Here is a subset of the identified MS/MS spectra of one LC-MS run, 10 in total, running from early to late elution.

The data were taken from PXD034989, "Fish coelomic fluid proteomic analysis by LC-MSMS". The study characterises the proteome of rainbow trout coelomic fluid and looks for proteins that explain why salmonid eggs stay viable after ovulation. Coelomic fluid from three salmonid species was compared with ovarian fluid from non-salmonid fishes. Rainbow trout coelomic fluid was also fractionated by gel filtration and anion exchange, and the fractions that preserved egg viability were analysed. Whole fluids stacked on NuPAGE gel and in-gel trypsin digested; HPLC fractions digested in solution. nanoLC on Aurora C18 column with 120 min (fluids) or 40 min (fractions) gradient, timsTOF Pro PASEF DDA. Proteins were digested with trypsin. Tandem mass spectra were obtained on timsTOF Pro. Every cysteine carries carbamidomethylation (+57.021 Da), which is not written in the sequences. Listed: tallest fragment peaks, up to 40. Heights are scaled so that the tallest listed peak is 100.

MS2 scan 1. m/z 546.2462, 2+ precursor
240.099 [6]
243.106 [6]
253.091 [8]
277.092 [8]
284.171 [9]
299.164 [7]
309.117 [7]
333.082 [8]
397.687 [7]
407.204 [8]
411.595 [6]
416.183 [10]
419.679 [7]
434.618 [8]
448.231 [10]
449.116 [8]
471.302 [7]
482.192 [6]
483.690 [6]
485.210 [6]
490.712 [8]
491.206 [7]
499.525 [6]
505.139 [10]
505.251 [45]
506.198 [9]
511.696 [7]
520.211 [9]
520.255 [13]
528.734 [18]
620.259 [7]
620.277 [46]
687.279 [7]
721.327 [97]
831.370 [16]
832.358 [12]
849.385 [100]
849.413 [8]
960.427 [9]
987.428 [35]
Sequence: NQQTDGCIR - secure, 99%
Modified residues: only the fixed ones | Chemical formula: C41H70N16O17S
Assigned peaks:
243.106	b2
333.082	int(DGC)
416.183	y7-H2O++
448.231	y3
505.251	y4
620.277	y5
721.327	y6
831.370	y7-H2O
832.358	y7-NH3
849.385	y7
960.427	y8-NH3

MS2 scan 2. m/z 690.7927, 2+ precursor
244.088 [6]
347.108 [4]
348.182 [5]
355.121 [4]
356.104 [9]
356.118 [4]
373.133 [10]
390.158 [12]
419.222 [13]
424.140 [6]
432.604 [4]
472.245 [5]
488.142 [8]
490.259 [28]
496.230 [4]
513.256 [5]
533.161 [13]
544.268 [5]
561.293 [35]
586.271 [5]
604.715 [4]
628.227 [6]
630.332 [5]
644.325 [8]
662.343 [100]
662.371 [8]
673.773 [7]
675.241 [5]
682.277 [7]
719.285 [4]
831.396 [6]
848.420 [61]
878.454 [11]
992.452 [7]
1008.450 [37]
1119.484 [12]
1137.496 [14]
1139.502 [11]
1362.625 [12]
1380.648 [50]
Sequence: DQECWTAAANSK - secure, 99%
Modified residues: only the fixed ones | Chemical formula: C56H85N17O22S
Assigned peaks:
244.088	b2
348.182	y3
355.121	b3-H2O
356.104	b3-NH3
373.133	b3
419.222	y4
472.245	y5-H2O
490.259	y5
533.161	b4
544.268	y6-NH3
561.293	y6
644.325	y7-H2O
662.343	y7
682.277	p-NH3++
831.396	y8-NH3
848.420	y8
1008.450	y9
1119.484	y10-H2O
1137.496	y10

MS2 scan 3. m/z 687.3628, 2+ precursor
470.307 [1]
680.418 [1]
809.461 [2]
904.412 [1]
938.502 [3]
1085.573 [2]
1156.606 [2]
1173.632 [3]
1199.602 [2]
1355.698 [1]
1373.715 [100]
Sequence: AEAFEEARPVVR - probable, 90%
Modified residues: none | Chemical formula: C60H96N18O19
Assigned peaks:
470.307	y4
680.418	y6-NH3
809.461	y7-NH3
904.412	b8
938.502	y8-NH3
1085.573	y9-NH3
1156.606	y10-NH3
1173.632	y10
1199.602	b11
1373.715	p

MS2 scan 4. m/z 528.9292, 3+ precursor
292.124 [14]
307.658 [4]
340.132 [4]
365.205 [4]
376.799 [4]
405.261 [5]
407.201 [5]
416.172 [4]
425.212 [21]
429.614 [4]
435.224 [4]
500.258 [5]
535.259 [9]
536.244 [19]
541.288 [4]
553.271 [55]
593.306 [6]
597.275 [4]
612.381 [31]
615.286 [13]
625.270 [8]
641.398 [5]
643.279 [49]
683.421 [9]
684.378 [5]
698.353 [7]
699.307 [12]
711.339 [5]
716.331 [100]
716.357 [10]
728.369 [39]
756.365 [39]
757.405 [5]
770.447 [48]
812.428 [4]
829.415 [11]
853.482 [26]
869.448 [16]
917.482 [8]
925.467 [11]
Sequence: LGGHYDLLYQYSR - probable, 90%
Modified residues: none | Chemical formula: C73H105N19O21
Assigned peaks:
407.201	y3-H2O
425.212	y3
435.224	b8++
535.259	y4-H2O
536.244	y4-NH3
553.271	y4
615.286	a6
625.270	b6-H2O
643.279	b6
699.307	y5-NH3
716.331	y5
728.369	a7
756.365	b7
829.415	y6
869.448	b8
925.467	y7-NH3

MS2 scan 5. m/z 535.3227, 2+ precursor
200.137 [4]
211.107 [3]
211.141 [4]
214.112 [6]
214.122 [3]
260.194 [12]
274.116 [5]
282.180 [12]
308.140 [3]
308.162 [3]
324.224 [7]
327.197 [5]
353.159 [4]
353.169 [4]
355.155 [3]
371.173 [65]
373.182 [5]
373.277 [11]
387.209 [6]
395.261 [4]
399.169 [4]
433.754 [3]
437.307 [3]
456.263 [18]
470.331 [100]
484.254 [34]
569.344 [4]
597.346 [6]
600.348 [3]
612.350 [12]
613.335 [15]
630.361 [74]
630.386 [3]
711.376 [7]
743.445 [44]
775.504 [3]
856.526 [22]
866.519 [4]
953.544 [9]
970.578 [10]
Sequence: VNIICPLIK - secure, 99%
Modified residues: only the fixed ones | Chemical formula: C49H88N12O12S
Assigned peaks:
211.141	int(PL)
214.122	b2
260.194	y2
324.224	int(PLI)
327.197	b3
371.173	int(ICP)
373.277	y3
470.331	y4
484.254	int(IICP)
613.335	y5-NH3
630.361	y5
743.445	y6
856.526	y7
953.544	y8-NH3
970.578	y8

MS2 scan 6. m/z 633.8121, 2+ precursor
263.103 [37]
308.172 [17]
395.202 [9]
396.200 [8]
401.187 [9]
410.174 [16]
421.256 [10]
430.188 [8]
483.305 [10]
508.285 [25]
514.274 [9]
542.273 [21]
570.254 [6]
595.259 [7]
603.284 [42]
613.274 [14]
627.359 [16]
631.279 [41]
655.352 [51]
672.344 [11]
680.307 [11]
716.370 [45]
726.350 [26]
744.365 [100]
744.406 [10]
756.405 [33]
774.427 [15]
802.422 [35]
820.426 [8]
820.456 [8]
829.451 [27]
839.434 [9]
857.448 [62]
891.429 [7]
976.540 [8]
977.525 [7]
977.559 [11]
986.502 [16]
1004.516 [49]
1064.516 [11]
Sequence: TTFSGHLLFPM[Oxidation] - secure, 99%
Modified residues: oxidation on M11 | Chemical formula: C59H87N13O16S
Assigned peaks:
263.103	y2
308.172	int(GHL)
395.202	int(SGHL)
410.174	y3
421.256	int(GHLL)
603.284	a6
613.274	b6-H2O
631.279	b6
716.370	a7
726.350	b7-H2O
744.365	b7
829.451	a8
839.434	b8-H2O
857.448	b8
986.502	b9-H2O
1004.516	b9
1064.516	y9

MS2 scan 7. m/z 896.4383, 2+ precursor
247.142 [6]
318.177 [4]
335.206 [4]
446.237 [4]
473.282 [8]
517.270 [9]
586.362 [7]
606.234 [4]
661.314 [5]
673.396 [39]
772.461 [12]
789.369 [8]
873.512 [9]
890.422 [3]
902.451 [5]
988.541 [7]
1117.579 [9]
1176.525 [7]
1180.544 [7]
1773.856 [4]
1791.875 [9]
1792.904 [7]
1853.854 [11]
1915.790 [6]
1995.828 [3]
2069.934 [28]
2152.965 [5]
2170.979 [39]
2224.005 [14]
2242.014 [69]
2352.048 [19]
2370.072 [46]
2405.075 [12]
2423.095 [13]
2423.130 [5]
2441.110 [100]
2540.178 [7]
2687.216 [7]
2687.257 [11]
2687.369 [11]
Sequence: VAEALQDYIQDEEIR - probable, 90%
Modified residues: none | Chemical formula: C77H122N20O29
Assigned peaks:
661.314	y5
789.369	y6
890.422	b8
902.451	y7
1180.544	y9
1791.875	p
Apparently also in the isolation window: FVAQATSEGSHEYYEDTVSLLNAR (3+, m/z 896.42): b2 247.142, b3 318.177, b4 446.237, y4 473.282, y5 586.362, y6 673.396, y7 772.461, y8 873.512, y9 988.541, y10 1117.579, y16 1853.854, b17 1915.790, y18 2069.934, y19 2170.979, y20 2242.014, y21 2370.072, y22 2441.110, y23 2540.178

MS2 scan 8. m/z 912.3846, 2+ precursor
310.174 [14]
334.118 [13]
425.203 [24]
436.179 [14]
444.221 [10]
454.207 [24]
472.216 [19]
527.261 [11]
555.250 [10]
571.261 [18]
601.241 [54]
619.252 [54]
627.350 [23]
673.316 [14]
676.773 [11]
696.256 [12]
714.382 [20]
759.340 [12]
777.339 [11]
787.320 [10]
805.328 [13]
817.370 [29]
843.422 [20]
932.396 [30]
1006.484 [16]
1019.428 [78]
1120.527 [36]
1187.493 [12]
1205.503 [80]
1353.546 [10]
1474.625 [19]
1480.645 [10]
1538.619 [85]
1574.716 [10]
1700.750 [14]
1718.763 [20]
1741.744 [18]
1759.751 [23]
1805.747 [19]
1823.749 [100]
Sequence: EGVWM[Oxidation]WSDGSTFDYK - secure, 99%
Modified residues: oxidation on M5 | Chemical formula: C83H110N18O27S
Assigned peaks:
310.174	y2
334.118	int(WM[Oxidation])
425.203	y3
444.221	a4
454.207	b4-H2O
472.216	b4
555.250	b5-CH4SO
601.241	b5-H2O
619.252	b5
673.316	y5
676.773	y11++
777.339	a6
787.320	b6-H2O
805.328	b6
817.370	y7
932.396	y8
1019.428	y9
1187.493	y10-H2O
1205.503	y10
1474.625	y12-CH4SO
1538.619	y12
1823.749	p

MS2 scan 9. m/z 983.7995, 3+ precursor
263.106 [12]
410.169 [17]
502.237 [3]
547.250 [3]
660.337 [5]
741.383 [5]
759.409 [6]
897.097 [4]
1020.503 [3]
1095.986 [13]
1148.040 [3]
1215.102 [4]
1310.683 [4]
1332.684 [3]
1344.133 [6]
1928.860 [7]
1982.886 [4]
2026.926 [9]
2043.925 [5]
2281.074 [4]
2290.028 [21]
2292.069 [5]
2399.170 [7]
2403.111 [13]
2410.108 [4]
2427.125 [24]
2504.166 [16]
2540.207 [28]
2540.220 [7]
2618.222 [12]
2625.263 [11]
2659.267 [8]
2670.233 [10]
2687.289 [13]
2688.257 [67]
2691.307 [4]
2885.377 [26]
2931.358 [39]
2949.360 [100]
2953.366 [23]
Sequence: LM[Oxidation]ANTLVFDNFNHHNTFSGHLLFPM[Oxidation] - probable, 90%
Modified residues: oxidation on M2 and oxidation on M25 | Chemical formula: C134H193N35O37S2
Assigned peaks:
263.106	y2
410.169	y3
547.250	b5
660.337	b6
741.383	b7-H2O
759.409	b7
1095.986	y18++
1344.133	b23++
1928.860	y16
2026.926	y17-NH3
2043.925	y17
2290.028	y19
2403.111	y20
2410.108	b21-NH3
2427.125	b21
2504.166	y21
2540.220	b22
2618.222	y22
2625.263	y23-CH4SO
2659.267	a23
2670.233	b23-NH3
2687.289	b23
2949.360	p

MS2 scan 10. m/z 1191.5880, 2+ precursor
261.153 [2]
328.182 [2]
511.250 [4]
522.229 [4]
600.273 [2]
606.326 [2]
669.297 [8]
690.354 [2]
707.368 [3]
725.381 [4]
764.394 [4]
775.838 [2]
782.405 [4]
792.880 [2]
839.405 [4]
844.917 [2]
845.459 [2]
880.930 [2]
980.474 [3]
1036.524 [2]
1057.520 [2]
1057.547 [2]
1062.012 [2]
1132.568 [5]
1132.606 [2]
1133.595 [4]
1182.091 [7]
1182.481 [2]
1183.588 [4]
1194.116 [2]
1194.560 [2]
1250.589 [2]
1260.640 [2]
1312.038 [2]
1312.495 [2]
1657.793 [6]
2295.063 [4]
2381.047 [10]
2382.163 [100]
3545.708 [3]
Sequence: IFYSITGPGADQPPVGLFTMDR - probable, 90%
Modified residues: none | Chemical formula: C109H164N26O32S
Assigned peaks:
261.153	b2
511.250	b4
522.229	y4
606.326	b5-H2O
669.297	y5
707.368	b6-H2O
725.381	b6
764.394	b7-H2O
782.405	b7
839.405	y7
1132.568	y10
1250.589	b12
1260.640	y11
1657.793	y16
2382.163	p